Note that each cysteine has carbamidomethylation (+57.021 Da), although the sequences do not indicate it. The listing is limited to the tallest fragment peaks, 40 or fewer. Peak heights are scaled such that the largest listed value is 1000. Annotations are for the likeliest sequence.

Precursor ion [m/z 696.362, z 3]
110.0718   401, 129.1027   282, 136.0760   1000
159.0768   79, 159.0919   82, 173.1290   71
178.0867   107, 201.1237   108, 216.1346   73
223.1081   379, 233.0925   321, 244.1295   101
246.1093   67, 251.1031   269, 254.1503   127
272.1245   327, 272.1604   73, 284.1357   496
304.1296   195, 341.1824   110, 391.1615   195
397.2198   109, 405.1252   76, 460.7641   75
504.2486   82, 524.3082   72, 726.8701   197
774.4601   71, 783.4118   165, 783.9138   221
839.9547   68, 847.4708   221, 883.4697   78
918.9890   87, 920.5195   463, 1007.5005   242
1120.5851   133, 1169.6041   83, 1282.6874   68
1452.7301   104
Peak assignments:
ion	m/z
imm(Y)	136.0760
y3	284.1357
y9	920.5195
imm(H)	110.0718
a2	223.1081
b2-H2O	233.0925
b2	251.1031
y15²⁺ isotope	783.9138
y14²⁺	726.8701
b3-H2O	304.1296
b4-H2O	391.1615
y15²⁺	783.4118
int. ASI-H2O	254.1503
y4	397.2198
int. SI	201.1237
y14	1452.7301
y18²⁺	918.9890
b5-H2O	504.2486
int. SA	159.0768
y17²⁺	883.4697
int. SDDS	405.1252
y9²⁺	460.7641
int. ASI	272.1604
int. SK	216.1346
int. PAELL	524.3082
int. SI-CO	173.1290
y16²⁺	839.9547
int. SAS	246.1093
Sequence: YSASIISDDSKPAELLLHGA (prob. 90%)
Formula: C92H147N23O32
Calculated mass: 2086.0582 Da
Bonds covered: 8 of 19
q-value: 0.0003
Protein: Uncharacterized protein LOC116296656 (LOC116296656, A0A6P8I6C6)
Protein positions: 61-80
Specificity: one end was not made by the enzyme

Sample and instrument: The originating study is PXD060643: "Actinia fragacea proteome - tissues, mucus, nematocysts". The biological source of the sample is Actinia fragacea. Sample conditions: extract: SDT buffer protein extract, trypsin digest. Digestion protease: trypsin. The spectra come from Q Exactive HF, and fragmentation was by HCD.